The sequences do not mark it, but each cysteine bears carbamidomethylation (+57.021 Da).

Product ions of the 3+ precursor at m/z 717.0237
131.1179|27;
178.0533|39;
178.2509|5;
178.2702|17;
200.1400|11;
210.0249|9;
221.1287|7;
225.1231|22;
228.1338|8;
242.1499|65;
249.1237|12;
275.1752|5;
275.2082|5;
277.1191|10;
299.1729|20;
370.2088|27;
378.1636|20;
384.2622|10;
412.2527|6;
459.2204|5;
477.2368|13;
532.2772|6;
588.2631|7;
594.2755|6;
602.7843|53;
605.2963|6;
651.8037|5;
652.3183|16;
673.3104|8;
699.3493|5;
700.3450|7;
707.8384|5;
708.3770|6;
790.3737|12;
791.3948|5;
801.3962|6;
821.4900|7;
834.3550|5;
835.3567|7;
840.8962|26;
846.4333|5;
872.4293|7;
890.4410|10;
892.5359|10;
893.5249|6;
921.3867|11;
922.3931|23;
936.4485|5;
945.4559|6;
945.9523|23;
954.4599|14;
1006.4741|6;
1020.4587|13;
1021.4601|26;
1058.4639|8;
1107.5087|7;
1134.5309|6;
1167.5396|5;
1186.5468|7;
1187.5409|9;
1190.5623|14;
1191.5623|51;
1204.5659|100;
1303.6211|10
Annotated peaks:
- y2, 275.1752
- y4, 532.2772
- y9, 1107.5087
- y10, 1204.5659
- y10++, 602.7843
- y11++, 652.3183
- y13++, 790.3737
- y14++, 840.8962
- y15++, 890.4410
- y16++, 954.4599
- b2, 242.1499
- b3, 370.2088
- b7, 846.4333
- b11, 1303.6211
- y10-H2O, 1186.5468
- y10-NH3, 1187.5409
- y10-NH3++, 594.2755
- y12-H2O++, 707.8384
- y16-H2O++, 945.4559
- y16-NH3++, 945.9523
- b2-NH3, 225.1231
- int(QV-CO), 200.1400
- int(TF-CO), 221.1287
- int(QV), 228.1338
- int(TF), 249.1237
- int(FE), 277.1191
- int(TFE), 378.1636
- int(VTFE), 477.2368
Interpretation: LQQVTFEVPTCEGKEQQK
How sure: very high
Molecular formula: C92H149N25O32S | Monoisotopic mass: 2148.0521 Da | Cleavages seen: 10 of 17 | Protein match: Synaptoporin (Synpr, Q8BGN8) | Protein's organism: Mus musculus | Neutral mass: 2148.049 Da | Order taken from the database: L1-Q2, F6-E7, T10-C11, E12-K14, E15-Q16, Q17-K18

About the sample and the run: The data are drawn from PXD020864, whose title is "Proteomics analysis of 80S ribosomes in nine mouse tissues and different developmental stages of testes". The biological material was derived from Mus musculus. Recorded for this sample: material: brain; time: adult; extract: 80S ribosome (monosome) proteins. The digest was prepared with trypsin. Run on Orbitrap Fusion Lumos, fragmented with HCD.